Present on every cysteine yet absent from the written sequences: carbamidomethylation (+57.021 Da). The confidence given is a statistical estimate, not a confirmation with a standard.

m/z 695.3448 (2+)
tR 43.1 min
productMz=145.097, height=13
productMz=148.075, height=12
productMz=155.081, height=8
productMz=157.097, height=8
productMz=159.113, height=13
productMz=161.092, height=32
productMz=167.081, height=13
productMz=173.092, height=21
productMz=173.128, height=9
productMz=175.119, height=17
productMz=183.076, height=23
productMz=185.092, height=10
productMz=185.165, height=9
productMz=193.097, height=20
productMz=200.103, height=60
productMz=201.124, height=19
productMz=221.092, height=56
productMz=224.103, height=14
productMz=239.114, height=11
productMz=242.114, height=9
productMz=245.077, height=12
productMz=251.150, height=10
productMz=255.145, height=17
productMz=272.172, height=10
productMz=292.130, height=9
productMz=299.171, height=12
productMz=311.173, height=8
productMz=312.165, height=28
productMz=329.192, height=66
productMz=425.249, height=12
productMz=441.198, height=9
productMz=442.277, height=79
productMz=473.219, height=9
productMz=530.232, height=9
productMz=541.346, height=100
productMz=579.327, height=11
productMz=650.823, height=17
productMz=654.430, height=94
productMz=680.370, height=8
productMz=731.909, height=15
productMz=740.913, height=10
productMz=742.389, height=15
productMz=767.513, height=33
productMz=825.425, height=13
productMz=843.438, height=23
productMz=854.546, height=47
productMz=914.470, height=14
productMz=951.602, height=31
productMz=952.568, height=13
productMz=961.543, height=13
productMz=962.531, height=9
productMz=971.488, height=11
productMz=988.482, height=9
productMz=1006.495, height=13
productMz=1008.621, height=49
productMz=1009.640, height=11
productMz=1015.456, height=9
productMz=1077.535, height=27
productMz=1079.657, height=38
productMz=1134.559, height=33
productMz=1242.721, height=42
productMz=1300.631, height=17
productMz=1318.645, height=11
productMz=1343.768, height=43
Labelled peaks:
161.09,y_2
1318.65,y_12
200.10,b_2
299.17,b_3
1015.46,b_9
1300.63,b_12
183.08,b_2-NH3
Possible identities:
- AQVTELEDELTAA (prob. 65%)
Measured neutral mass: 1388.675 Da

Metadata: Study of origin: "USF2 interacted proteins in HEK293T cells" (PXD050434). The sample material stems from Homo sapiens. Sample conditions: strain: HEK293T; material: cells; genotype: overexpression of GFP-USF2; treatment: GFP-Trap pull-down (bait GFP-USF2); extract: GFP-Trap eluate. Protease: trypsin. Instrument and fragmentation method: Orbitrap Exploris 240, HCD.